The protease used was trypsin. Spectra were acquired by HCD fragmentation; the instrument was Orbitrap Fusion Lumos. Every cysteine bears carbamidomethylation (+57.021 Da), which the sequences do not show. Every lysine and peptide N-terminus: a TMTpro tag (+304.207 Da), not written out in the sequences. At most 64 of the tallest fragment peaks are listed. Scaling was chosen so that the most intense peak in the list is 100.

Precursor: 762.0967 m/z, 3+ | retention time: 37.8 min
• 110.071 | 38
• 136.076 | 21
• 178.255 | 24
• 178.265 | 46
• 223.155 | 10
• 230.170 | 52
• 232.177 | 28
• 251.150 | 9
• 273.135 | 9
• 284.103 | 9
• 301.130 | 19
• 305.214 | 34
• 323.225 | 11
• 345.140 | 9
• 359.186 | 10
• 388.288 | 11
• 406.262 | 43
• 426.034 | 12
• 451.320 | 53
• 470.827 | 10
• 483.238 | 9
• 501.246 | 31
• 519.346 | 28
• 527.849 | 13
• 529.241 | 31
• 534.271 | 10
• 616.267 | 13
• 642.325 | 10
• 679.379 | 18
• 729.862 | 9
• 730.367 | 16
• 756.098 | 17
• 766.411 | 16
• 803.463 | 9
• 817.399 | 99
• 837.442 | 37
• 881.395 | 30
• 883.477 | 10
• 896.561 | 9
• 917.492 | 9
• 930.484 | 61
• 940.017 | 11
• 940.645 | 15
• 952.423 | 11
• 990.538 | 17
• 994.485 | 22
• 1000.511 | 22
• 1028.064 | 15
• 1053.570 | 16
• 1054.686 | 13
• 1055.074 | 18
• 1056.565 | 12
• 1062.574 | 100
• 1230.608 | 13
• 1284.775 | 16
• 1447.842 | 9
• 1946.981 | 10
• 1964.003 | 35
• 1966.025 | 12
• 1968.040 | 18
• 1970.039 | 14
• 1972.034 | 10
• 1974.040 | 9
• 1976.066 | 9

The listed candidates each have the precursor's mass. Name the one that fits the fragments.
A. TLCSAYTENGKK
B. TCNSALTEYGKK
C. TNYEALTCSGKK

It is A, TLCSAYTENGKK.

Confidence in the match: 99%
Assignments: 451.320 [y1], 940.645 [y3], 470.827 [y3^2+], 1054.686 [y4], 527.849 [y4^2+], 1284.775 [y6], 1447.842 [y7], 803.463 [y9^2+], 883.477 [y10^2+], 940.017 [y11^2+], 406.262 [b1], 519.346 [b2], 679.379 [b3], 766.411 [b4], 837.442 [b5], 1000.511 [b6], 1230.608 [b8], 917.492 [b11^2+], 756.098 [parent-H2O^3+], 345.140 [int TEN], 136.076 [imm Y], 305.214 [tag ion]